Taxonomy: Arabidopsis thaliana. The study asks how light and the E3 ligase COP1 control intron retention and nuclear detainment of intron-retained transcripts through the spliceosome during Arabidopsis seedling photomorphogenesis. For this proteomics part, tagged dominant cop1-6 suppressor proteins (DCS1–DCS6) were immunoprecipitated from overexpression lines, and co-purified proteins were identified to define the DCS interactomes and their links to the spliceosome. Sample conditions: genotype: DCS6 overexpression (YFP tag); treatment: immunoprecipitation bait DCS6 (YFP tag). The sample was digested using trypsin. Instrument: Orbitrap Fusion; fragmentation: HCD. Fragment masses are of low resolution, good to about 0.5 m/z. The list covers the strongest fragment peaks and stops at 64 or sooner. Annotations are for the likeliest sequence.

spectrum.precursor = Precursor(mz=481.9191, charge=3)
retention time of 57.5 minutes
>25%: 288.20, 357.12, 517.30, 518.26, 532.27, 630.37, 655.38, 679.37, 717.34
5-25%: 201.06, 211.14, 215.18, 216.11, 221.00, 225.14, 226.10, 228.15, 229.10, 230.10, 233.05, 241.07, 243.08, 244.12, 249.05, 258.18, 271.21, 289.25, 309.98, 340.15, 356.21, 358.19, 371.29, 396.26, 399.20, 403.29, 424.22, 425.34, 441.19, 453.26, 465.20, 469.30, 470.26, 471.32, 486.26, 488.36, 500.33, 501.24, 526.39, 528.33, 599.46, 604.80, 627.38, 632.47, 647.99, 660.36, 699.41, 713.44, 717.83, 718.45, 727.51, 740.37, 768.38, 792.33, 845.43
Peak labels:
288.20 y2 +LR
403.29 y3 +D
517.30 y4 +N
630.37 y5 +I
717.34 y6 +S
845.43 y7 +Q
228.15 b2 +IN
357.12 b3 +E
470.26 b4 +L
727.51 b6 +EQ
271.21 y2-NH3
211.14 b2-NH3
340.15 b3-NH3
453.26 b4-NH3
358.19 b3 M+1
471.32 b4 M+1
518.26 y4 M+1
Proposed sequence: INELEQSINDLR - 0.99
Molecular formula: C60H102N18O23 | Calculated mass: 1442.7365 Da | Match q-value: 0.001 | Precursor neutral mass: 1442.735 Da | Residues whose order the peaks leave open: I1-N2, L11-R12